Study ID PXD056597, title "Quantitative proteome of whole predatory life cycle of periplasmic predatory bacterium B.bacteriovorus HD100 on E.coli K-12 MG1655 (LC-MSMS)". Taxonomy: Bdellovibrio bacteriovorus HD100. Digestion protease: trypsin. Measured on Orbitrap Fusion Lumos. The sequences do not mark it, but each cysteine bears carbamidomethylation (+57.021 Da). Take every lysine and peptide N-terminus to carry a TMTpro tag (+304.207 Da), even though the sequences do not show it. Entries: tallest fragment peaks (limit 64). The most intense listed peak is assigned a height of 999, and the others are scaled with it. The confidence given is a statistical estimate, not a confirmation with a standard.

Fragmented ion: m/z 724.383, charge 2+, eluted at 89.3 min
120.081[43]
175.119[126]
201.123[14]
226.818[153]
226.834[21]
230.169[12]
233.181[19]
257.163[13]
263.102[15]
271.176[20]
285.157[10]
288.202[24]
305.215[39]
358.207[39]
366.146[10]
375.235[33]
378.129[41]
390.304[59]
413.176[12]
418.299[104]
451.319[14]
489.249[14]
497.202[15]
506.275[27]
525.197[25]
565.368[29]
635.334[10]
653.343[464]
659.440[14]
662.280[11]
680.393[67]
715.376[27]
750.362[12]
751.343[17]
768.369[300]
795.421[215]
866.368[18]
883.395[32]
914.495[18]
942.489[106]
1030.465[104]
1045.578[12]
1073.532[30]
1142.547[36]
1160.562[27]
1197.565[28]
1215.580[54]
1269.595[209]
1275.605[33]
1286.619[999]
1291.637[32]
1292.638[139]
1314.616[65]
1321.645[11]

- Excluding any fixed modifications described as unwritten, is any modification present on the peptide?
  None.

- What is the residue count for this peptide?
  9 residues long.

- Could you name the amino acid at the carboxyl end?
  Arginine, i.e. R.

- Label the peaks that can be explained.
  175.119: y1 +R | 288.202: y2 +L | 375.235: y3 +S | 506.275: y4 +M | 653.343: y5 +F | 768.369: y6 +D | 883.395: y7 +D | 1030.465: y8 +F | 418.299: b1 +I | 565.368: b2 +F | 680.393: b3 +D | 795.421: b4 +D | 942.489: b5 +F | 1073.532: b6 +M | 1160.562: b7 +S | 271.176: y2-17 | 358.207: y3-17 | 489.249: y4-17 | 635.334: y5-18 | 750.362: y6-18 | 751.343: y6-17 | 866.368: y7-17 | 1142.547: b7-18 | 390.304: a1 | 914.495: a5 | 715.376: prec-18^2 | 201.123: SL internal | 263.102: FD internal | 366.146: FMS internal | 378.129: FDD internal | 525.197: FDDF internal | 120.081: Imm-F | 305.215: tag ion

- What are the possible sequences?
  IFDDFMSLR - 0.99